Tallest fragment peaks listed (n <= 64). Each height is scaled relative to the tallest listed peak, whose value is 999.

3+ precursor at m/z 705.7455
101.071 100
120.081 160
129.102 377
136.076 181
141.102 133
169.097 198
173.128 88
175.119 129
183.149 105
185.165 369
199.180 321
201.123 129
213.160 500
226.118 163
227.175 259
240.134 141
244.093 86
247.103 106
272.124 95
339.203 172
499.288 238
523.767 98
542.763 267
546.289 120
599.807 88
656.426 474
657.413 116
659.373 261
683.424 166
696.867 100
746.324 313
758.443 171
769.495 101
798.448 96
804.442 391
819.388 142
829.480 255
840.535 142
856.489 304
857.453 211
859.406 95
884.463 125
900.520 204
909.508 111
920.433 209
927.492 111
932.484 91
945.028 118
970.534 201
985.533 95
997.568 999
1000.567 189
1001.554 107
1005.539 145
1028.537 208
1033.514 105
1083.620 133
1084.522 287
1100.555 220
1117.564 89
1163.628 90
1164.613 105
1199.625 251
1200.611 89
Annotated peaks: 804.442 [y16++], 909.508 [y18++], 945.028 [y19++], 227.175 [b2+], 129.102 [y1-H2O+], 199.180 [a2+]
Putative IDs:
1. IIAPIPGKGTIGIEVPNSNPK (fairly high)
Modified residues: none; Theoretical neutral mass: 2114.2099 Da; Mass error: +2.2 ppm; Cleavages seen: 3 of 20; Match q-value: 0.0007; Observed mass: 2114.215 Da; Stretches of unproven order: P4-I5, P6-K21
Probable co-eluting peptide: LDRNTTGVLLLTNDGDLASK, charge 3, m/z 706.05; its peaks: 819.388 [y8+], 857.453 [b8+], 920.433 [y9+], 970.534 [b9+], 1033.514 [y10+], 1083.620 [b10+]

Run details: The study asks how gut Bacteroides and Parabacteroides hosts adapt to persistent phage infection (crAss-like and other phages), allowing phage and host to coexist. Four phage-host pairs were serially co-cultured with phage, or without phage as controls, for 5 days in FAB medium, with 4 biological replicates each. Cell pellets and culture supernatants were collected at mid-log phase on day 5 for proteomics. Pellets and lyophilized supernatants were lysed in SDS/TEAB, reduced with DTT, alkylated with IAA and trypsin-digested on S-Trap columns. 1D nanoLC-MS/MS ran on a 75 cm C18 column with a 140 min gradient on an Orbitrap Exploris 480, top-15 DDA. Digestion was done with trypsin. Spectra were recorded on Orbitrap Exploris 480 using HCD fragmentation.